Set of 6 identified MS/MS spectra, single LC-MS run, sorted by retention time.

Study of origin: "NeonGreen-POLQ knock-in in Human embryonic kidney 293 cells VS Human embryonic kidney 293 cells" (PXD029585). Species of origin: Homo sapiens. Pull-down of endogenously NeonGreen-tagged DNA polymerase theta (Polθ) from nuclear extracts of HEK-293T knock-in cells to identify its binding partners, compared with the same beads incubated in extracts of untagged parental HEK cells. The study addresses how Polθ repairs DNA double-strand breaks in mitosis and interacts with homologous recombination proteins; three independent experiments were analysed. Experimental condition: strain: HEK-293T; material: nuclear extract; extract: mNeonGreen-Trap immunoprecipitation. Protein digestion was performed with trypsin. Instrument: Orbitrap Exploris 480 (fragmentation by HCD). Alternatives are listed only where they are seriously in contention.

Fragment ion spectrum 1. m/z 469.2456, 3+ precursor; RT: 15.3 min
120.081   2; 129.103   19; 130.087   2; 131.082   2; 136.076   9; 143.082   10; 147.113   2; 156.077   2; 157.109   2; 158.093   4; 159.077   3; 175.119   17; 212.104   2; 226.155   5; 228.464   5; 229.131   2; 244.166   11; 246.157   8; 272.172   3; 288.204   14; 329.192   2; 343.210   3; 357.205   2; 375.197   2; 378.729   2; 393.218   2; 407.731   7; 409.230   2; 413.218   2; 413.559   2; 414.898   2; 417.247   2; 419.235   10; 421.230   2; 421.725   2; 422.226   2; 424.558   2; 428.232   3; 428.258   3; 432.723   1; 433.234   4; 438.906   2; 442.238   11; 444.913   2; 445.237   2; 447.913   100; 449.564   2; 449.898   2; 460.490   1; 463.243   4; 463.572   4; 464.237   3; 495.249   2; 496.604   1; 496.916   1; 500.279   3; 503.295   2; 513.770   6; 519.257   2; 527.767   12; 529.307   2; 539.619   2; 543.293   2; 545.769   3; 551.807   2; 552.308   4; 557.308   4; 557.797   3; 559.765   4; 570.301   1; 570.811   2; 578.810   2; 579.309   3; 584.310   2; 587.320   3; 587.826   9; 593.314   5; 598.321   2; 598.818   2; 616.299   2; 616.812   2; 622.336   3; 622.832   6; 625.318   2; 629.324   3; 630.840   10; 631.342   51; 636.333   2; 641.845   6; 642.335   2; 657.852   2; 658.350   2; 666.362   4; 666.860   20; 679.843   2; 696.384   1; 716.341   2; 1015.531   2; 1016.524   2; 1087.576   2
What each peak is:
- 157.109: y1-H2O
- 158.093: y1-NH3
- 175.119: y1
- 288.204: y2
- 329.192: b3
- 357.205: b6^2
- 413.218: b7-NH3^2
- 417.247: y3
- 421.725: b7^2
- 422.226: b7^2 13C
- 428.258: b4
- 447.913: precursor-CH4SO^3
- 463.243: precursor-H2O^3
- 463.572: precursor-NH3^3
- 495.249: b8^2
- 500.279: y4-CH4SO
- 529.307: a5
- 557.308: b5
- 559.765: b9^2
- 593.314: y10-CH4SO^2
- 616.299: b10^2
- 616.812: y10-NH3^2
- 625.318: y10^2
- 629.324: y5-CH4SO
- 696.384: b6-NH3
Possible identities:
#1 RATVEREM[+15.9949]ELR, probability 0.90
Chemical formula: C56H100N20O20S; Bond coverage: 9 of 10; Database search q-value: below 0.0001

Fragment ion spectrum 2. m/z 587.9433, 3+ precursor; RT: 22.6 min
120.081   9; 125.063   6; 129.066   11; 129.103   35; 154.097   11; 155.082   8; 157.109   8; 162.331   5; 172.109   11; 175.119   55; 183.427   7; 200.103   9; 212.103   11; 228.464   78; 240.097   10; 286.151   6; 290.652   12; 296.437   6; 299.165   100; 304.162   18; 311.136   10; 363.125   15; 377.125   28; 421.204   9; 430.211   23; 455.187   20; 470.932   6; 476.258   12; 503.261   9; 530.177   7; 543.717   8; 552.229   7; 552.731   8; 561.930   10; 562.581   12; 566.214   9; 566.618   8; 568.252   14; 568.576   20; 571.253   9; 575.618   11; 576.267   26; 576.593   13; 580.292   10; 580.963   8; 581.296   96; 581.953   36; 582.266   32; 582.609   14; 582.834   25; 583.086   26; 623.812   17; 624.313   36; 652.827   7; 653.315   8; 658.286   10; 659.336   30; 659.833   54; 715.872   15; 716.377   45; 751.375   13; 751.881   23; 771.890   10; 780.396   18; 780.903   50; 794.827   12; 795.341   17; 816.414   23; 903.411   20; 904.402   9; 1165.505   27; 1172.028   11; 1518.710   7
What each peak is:
- 120.081: immonium F
- 157.109: y1-H2O
- 175.119: y1
- 240.097: b2-NH3
- 286.151: y2-H2O
- 290.652: y4-NH3^2
- 299.165: y4^2
- 304.162: y2
- 421.204: y6-H2O^2
- 430.211: y6^2
- 580.292: y4-NH3
- 582.266: precursor-NH3^3
- 903.411: b7
- 1165.505: b9
Possible identities:
#1 QQNRFNDFDHRER, probability 0.90
Chemical formula: C73H108N28O24; Bond coverage: 4 of 12; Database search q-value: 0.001; Protein match: SAFB-like transcription modulator (SLTM, Q9NWH9); Residues: 764-776

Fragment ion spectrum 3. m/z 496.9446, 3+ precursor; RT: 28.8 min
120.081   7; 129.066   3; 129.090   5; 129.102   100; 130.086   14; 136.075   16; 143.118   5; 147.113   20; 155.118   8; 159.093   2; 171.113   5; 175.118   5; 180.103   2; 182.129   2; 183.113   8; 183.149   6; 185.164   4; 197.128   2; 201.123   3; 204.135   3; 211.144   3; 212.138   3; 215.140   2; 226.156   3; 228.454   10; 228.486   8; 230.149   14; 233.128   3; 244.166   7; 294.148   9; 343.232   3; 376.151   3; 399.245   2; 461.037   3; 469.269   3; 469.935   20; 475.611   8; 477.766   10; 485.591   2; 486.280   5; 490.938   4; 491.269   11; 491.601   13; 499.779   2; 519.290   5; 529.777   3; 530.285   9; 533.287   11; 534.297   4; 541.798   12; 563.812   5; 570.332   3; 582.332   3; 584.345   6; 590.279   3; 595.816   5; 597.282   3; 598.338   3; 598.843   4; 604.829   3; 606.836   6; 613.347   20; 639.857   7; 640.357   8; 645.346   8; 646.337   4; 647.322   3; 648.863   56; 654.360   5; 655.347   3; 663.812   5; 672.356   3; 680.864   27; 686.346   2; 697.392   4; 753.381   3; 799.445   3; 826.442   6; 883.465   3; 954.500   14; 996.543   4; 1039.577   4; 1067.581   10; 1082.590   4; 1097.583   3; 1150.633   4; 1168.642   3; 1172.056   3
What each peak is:
- 129.102: y1-H2O
- 130.086: y1-NH3
- 147.113: y1
- 182.129: b2-H2O
- 183.113: b2-NH3
- 230.149: y2-CH4SO
- 294.148: y2
- 343.232: y3-CH4SO
- 475.611: precursor-CH4SO^3
- 477.766: b8^2
- 490.938: precursor-H2O^3
- 491.269: precursor-NH3^3
- 491.601: precursor-NH3^3 13C
- 533.287: b9-NH3^2
- 541.798: b9^2
- 563.812: y9-CH4SO^2
- 595.816: y9^2
- 598.338: b10^2
- 598.843: b10^2 13C
- 613.347: y10-CH4SO^2
- 645.346: y10^2
- 648.863: y11-CH4SO^2
- 672.356: y11-NH3^2
- 680.864: y11^2
- 1082.590: b9
Possible identities:
#1 KAVQRLEEQLM[+15.9949]K, probability 0.99
Chemical formula: C63H113N19O20S; Bond coverage: 7 of 11; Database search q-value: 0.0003; Protein match: DNA topoisomerase 1 (TOP1, P11387); Residues: 689-700

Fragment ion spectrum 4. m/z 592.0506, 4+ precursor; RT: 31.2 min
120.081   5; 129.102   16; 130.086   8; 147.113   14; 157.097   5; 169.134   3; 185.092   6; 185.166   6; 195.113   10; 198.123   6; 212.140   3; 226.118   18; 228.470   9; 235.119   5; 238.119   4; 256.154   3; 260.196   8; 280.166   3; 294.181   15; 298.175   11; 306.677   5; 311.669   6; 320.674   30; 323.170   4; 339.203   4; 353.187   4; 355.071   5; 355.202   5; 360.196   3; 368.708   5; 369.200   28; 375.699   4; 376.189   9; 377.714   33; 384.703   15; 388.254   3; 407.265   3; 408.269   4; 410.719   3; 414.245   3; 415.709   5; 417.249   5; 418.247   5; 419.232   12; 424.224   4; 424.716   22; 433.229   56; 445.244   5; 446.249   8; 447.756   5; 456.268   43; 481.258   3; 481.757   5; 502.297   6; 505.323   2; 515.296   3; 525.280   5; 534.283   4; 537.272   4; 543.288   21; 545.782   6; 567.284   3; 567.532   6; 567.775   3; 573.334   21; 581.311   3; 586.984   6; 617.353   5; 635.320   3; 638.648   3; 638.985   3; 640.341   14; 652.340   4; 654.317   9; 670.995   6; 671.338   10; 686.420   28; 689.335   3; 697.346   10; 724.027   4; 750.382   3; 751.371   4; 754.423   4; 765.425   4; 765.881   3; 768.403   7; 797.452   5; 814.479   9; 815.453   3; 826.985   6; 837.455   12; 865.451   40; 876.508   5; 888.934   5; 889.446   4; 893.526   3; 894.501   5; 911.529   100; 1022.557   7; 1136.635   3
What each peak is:
- 120.081: immonium F
- 129.102: y1-H2O
- 130.086: y1-NH3
- 147.113: y1
- 169.134: a2
- 260.196: y2
- 355.202: b4
- 525.280: y9-H2O^2
- 534.283: y9^2
- 567.284: y20^4
- 567.532: y20^4 13C
- 638.648: y16^3
- 638.985: y16^3 13C
- 670.995: y17^3
- 697.346: y12^2
- 765.881: y13^2
- 888.934: b16^2
Possible identities:
#1 VPSAPHFVHPNDHANREAELK, probability 0.90
Chemical formula: C104H157N33O31; Bond coverage: 9 of 20; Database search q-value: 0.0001; Protein match: Guanine nucleotide-binding protein-like 3-like protein (GNL3L, Q9NVN8); Residues: 40-60
Likely co-fragmented peptide: RKEEPPQPQLANGALK (3+, m/z 592.66): y4 388.254, b3 414.245, y5 502.297, b4 543.288, y6 573.334, b5 640.341, y7 686.420, y8 814.479, b7 865.451, y9 911.529, y11 1136.635

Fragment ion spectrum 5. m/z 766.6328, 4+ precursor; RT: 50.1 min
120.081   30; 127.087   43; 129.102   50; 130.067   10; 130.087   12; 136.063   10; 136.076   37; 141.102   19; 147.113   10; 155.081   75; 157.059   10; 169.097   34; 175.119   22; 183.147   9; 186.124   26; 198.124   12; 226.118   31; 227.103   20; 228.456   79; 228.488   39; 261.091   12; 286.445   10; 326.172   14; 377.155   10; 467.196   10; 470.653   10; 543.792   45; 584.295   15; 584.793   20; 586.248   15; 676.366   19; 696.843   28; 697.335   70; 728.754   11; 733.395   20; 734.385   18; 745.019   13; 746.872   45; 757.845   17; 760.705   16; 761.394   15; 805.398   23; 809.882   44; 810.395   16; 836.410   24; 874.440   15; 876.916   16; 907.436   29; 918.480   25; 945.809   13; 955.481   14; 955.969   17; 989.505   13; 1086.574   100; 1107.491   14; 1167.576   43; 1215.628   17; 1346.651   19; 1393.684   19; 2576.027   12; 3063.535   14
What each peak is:
- 127.087: a2
- 129.102: y1-H2O
- 130.087: y1-NH3
- 147.113: y1
- 155.081: b2
- 186.124: y2-H2O
- 198.124: a3
- 226.118: b3
- 326.172: internal-PEV
- 543.792: y11^2
- 586.248: internal-PEVME
- 676.366: y7
- 696.843: b15^2
- 805.398: y8
- 809.882: b17^2
- 836.410: y16^2
- 918.480: y9
- 1086.574: y11
- 1215.628: y12
- 1346.651: y13
Possible identities:
#1 GPAPAGEQLRGATGEPEVMEPALEGTGKEGK, probability 0.90
Chemical formula: C129H211N37O47S; Bond coverage: 11 of 30; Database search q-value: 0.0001; Protein match: Nucleolar protein 6 (NOL6, Q9H6R4); Residues: 2-32

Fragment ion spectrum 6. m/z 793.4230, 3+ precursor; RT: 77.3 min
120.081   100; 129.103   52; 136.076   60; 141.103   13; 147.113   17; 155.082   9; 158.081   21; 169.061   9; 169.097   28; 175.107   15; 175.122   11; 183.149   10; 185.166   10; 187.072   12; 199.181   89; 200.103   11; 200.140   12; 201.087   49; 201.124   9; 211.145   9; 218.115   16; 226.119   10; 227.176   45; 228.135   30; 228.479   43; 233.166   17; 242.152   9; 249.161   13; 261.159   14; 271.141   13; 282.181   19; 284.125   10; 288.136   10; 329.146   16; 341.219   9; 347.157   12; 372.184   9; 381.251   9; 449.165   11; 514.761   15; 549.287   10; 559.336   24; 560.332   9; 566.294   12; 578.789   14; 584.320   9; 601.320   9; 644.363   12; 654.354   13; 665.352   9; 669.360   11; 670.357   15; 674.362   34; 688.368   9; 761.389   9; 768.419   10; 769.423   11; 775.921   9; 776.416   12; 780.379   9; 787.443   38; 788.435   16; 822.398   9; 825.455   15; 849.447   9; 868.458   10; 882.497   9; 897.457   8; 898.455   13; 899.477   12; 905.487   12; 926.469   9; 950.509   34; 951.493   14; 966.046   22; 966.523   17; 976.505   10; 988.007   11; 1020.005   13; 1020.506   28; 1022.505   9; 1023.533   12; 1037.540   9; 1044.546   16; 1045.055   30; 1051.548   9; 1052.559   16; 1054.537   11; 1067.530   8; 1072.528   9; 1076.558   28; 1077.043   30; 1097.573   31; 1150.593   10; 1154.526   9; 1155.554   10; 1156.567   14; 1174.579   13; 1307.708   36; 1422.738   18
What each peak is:
- 129.103: y1-H2O
- 147.113: y1
- 199.181: a2
- 227.176: b2
- 665.352: y5
- 688.368: y11-NH3^2
- 761.389: y12^2
- 780.379: y6
- 868.458: y14^2
- 976.505: y16^2
- 988.007: y17-CH4SO^2
- 1020.005: y17^2
- 1020.506: y17^2 13C
- 1022.505: y8
- 1023.533: b18^2
- 1067.530: y18-H2O^2
- 1076.558: y18^2
- 1097.573: b10-H2O
- 1150.593: y9
Possible identities:
#1 LILSTDTLEELKEIDKGM[+15.9949]WK, probability 0.99
Chemical formula: C106H176N24O35S; Bond coverage: 11 of 19; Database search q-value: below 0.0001; Protein match: Ubiquinol-cytochrome c reductase complex assembly factor 2 (UQCC2, Q9BRT2); Residues: 90-109